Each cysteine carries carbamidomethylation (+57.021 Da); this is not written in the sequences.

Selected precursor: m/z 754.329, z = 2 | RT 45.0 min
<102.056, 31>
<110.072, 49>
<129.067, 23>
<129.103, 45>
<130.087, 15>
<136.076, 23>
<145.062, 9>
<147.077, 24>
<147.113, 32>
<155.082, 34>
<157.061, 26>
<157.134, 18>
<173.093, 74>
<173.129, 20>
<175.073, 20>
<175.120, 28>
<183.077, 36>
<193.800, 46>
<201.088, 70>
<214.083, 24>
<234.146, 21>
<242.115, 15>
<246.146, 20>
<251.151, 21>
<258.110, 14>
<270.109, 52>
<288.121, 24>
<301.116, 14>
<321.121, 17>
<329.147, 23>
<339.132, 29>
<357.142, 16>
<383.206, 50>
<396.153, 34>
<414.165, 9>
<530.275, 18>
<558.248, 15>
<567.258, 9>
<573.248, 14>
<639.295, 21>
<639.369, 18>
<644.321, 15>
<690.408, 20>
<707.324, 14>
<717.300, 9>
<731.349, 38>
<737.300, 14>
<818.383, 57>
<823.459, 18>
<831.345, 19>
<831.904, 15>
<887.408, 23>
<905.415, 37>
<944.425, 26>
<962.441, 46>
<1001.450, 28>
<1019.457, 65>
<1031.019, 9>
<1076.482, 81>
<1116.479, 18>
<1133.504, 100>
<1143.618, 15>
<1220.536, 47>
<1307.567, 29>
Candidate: EASSGGGGSSSNFHIN (99%)
Chemical formula: C60H90N20O26 | Calculated monoisotopic mass: 1506.6335 Da | Share of listed intensity explained: 64% | Bonds covered: 13 of 15 | From protein: Keratin, type I cytoskeletal 15 (KRT15, P19012) | Taxon: Homo sapiens | Precursor neutral mass: 1506.643 Da | Order taken from the database: E1-A2, I15-N16
Peak assignments:
* 102.056 = a1
* 110.072 = H immonium
* 145.062 = internal SG
* 147.077 = internal SS-CO
* 157.061 = internal SS-H2O
* 173.093 = a2
* 175.073 = internal SS
* 183.077 = b2-H2O
* 201.088 = b2
* 246.146 = y2
* 251.151 = internal HI
* 270.109 = b3-H2O
* 288.121 = b3
* 357.142 = b4-H2O
* 383.206 = y3
* 414.165 = b5-H2O
* 530.275 = y4
* 558.248 = y12-H2O^2
* 567.258 = y12^2
* 644.321 = y5
* 731.349 = y6
* 818.383 = y7
* 887.408 = y8-H2O
* 905.415 = y8
* 944.425 = y9-H2O
* 962.441 = y9
* 1001.450 = y10-H2O
* 1019.457 = y10
* 1076.482 = y11
* 1116.479 = y12-NH3
* 1133.504 = y12
* 1220.536 = y13
* 1307.567 = y14

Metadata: Species: Homo sapiens. Conditions of this sample: material: saliva; clinical group: healthy. Peptides were fragmented with HCD.